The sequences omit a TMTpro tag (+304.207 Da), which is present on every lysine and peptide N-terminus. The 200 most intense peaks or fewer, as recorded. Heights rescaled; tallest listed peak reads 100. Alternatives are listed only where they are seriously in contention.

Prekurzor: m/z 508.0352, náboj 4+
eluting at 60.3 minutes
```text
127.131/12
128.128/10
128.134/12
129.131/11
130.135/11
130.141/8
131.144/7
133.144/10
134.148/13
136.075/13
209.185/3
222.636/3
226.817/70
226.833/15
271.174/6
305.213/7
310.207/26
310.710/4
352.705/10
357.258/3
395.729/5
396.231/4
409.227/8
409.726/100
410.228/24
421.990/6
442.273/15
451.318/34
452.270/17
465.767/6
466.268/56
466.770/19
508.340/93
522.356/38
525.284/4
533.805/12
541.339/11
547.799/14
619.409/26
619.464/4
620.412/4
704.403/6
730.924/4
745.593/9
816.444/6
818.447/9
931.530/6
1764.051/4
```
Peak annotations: 451.318 = y1, 522.356 = y2, 619.409 = y3, 310.207 = y3 2+, 442.273 = b1, 541.339 = b2, 271.174 = b2 2+, 704.403 = b3, 352.705 = b3 2+, 818.447 = b4, 409.726 = b4 2+, 931.530 = b5, 466.268 = b5 2+, 547.799 = b6 2+, 136.075 = immonium Y, 305.213 = cleaved tag, 127.131 = tag reporter, 128.128 = tag reporter, 128.134 = tag reporter, 129.131 = tag reporter, 130.135 = tag reporter, 130.141 = tag reporter, 131.144 = tag reporter, 133.144 = tag reporter, 134.148 = tag reporter, 310.710 = y3 2+ M+1, 410.228 = b4 2+ M+1, 466.770 = b5 2+ M+1, 620.412 = y3 M+1
ID: HVYNLYMNAPAK, probability 99%
Mods: only the fixed ones
Chemical formula: C81[13C]14H147N19[15N]4O23S
Calculated mass: 2028.1112 Da
Share of listed intensity explained: 65%
Backbone bonds with an ion: 9 of 11
Species: Bdellovibrio bacteriovorus
Residues whose order the peaks leave open: M7-A9

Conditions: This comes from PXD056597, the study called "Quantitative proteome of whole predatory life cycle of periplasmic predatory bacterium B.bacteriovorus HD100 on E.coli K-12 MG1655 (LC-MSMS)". Species sampled: Bdellovibrio bacteriovorus HD100. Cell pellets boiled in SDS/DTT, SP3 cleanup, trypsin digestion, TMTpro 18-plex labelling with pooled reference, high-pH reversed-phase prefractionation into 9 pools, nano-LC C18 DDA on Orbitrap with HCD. Protein cleavage by trypsin. Mass spectrometer used: Orbitrap Fusion Lumos.